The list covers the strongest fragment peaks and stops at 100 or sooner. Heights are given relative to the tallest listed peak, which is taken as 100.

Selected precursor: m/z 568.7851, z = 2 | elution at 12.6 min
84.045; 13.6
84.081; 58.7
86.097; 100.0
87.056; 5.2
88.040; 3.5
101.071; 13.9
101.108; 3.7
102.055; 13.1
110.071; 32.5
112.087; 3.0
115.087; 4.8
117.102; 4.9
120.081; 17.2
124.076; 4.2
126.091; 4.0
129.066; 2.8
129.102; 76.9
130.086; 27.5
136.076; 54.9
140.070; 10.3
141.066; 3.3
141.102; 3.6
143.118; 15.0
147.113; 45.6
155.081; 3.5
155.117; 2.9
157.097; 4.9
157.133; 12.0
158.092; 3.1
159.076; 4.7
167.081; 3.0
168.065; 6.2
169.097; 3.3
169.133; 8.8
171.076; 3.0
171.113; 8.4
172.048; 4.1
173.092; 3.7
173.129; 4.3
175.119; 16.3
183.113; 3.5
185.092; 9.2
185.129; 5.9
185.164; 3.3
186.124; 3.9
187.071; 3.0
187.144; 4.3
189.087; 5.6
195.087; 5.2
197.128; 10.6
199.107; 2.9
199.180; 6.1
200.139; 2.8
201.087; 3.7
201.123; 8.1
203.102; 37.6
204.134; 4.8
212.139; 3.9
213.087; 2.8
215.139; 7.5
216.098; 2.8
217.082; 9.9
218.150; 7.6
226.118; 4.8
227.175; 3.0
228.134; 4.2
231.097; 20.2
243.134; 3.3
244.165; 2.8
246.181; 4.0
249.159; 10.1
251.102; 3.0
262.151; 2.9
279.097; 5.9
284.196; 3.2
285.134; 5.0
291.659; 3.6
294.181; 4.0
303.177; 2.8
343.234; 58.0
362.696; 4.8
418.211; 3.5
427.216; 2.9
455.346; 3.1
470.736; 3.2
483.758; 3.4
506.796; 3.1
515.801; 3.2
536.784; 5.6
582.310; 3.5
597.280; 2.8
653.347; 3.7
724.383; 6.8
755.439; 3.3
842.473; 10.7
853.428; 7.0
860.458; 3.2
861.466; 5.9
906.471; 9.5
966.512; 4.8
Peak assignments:
147.11,y1
246.18,y2
906.47,y9
231.10,b2
129.10,y1-H2O
130.09,y1-NH3
755.44,y8-CH4SO
842.47,y9-CH4SO
213.09,b2-H2O
203.10,a2
536.78,p-CH4SO^2+
216.10,SGA internal
84.05,Imm-E-H2O
84.08,Imm-K-NH3
86.10,Imm-L/I
101.07,Imm-Q
101.11,Imm-K
102.06,Imm-E
Best match: TESGAQLM(+15.99)GVK, 90%
Mods: oxidation on M8
Elemental formula: C46H81N13O18S
Calculated monoisotopic mass: 1135.5543 Da
Error: +1.2 ppm
Intensity explained: 45%
Protein match: 5,10-methylenetetrahydromethanopterin reductase (mer, O27784)
Protein positions: 130-140

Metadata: Sample details: organism: SEM1b microbial consortium (Ruminiclostridium thermocellum, Coprothermobacter proteolyticus, Methanothermobacter thermautotrophicus and others); material: cells from culture; medium: spruce cellulose medium; time: 13 h. Digestion enzyme: trypsin. Fragment spectra were generated by HCD and measured on Q Exactive.